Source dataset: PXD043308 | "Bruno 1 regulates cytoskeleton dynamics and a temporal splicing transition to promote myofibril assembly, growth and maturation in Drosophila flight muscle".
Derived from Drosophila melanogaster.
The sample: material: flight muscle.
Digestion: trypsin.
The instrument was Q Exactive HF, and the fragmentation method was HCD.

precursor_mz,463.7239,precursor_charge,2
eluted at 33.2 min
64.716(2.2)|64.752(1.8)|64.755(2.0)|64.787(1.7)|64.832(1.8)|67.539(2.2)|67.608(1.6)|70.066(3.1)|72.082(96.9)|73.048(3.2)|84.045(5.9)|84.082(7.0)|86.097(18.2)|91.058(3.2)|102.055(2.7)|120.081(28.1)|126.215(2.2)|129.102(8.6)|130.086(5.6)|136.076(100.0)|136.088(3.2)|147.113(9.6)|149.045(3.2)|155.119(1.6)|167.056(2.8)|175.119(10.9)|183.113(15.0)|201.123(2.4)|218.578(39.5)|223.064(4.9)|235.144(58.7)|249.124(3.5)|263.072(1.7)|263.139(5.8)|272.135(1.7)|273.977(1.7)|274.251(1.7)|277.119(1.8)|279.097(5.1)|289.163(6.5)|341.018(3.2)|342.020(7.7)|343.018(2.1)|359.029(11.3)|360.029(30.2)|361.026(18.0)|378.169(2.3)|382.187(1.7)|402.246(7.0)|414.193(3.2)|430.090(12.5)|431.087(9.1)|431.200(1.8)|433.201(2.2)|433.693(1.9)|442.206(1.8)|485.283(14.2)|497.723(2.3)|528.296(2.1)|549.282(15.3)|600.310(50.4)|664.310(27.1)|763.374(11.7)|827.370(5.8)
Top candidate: VYDM[Oxidation]INR (secure)
Mods: oxidation on M4
Chemical formula: C39H63N11O13S
Calculated monoisotopic mass: 925.4328 Da
Mass error: +0.5 ppm
Share of listed intensity explained: 61%
Observed mass: 925.433 Da
Order not fixed by the main ion series: none
Annotation: 72.08 is Imm-V, 86.10 is Imm-L/I, 136.08 is Imm-Y, 175.12 is y1, 235.14 is a2, 263.07 is internal-DM[Oxidation], 263.14 is b2, 272.14 is y2-NH3, 279.10 is internal-YD, 289.16 is y2, 378.17 is b3, 402.25 is y3, 414.19 is y6 2+, 485.28 is y4-CH4SO, 549.28 is y4, 600.31 is y5-CH4SO, 664.31 is y5, 763.37 is y6-CH4SO, 827.37 is y6